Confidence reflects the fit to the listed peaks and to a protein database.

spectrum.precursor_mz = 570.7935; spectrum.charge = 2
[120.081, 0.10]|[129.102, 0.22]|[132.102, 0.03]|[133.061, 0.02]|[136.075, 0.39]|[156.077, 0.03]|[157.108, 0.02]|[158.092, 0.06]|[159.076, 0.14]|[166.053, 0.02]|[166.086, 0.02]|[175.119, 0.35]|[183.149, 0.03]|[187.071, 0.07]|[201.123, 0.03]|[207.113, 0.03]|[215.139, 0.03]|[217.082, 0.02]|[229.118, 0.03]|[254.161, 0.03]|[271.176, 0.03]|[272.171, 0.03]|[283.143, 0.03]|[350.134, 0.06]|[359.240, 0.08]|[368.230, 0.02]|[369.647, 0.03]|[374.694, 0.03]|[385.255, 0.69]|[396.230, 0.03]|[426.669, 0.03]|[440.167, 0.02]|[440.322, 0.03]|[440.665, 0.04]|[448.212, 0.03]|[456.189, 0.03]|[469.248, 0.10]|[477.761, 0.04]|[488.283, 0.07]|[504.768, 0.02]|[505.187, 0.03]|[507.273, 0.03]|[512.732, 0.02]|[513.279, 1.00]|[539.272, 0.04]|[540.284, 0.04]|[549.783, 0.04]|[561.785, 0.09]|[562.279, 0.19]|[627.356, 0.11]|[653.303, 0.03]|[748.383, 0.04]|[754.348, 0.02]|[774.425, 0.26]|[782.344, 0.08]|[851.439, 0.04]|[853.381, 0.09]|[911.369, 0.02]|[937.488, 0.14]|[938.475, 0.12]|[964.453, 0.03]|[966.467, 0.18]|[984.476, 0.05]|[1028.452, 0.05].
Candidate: DAYFREALR
Assignment confidence: secure, 99%
PTMs: none; Error: +0.1 ppm; Matched intensity: 66%; Cleavages seen: 7 of 8; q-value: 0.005; Order not fixed by the main ion series: F4-R5
Fragment assignments: 120.081 = Imm-F | 136.075 = Imm-Y | 157.108 = y1-H2O | 158.092 = y1-NH3 | 159.076 = a2 | 175.119 = y1 | 187.071 = b2 | 271.176 = y2-NH3 | 350.134 = b3 | 359.240 = y3 | 396.230 = y6++ | 469.248 = y7-NH3++ | 477.761 = y7++ | 488.283 = y4 | 504.768 = y8-NH3++ | 513.279 = y8++ | 561.785 = parent-H2O++ | 562.279 = parent-NH3++ | 627.356 = y5-NH3 | 653.303 = b5 | 754.348 = a6 | 774.425 = y6-NH3 | 782.344 = b6 | 853.381 = b7 | 937.488 = y7-NH3 | 938.475 = a8 | 966.467 = b8

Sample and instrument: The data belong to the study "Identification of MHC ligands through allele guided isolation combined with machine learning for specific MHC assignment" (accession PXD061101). Sample origin: Homo sapiens. W6/32 immunoprecipitation of MHC class I from CHAPS lysates, TFA elution, split onto C18 Sep-Pak with 5/20/35/50% ACN or sequential elution, C18 desalting; nanoLC (EASY-nLC 1200, C18-AQ, 44 min) on Orbitrap Exploris 480 / Q Exactive, DDA. Sample conditions: strain: LP-1; material: cell line MHC class I immunopeptides; extract: sequential acetonitrile elution (mix). Protease treatment was omitted before the peptides were measured. Fragmentation technique: HCD.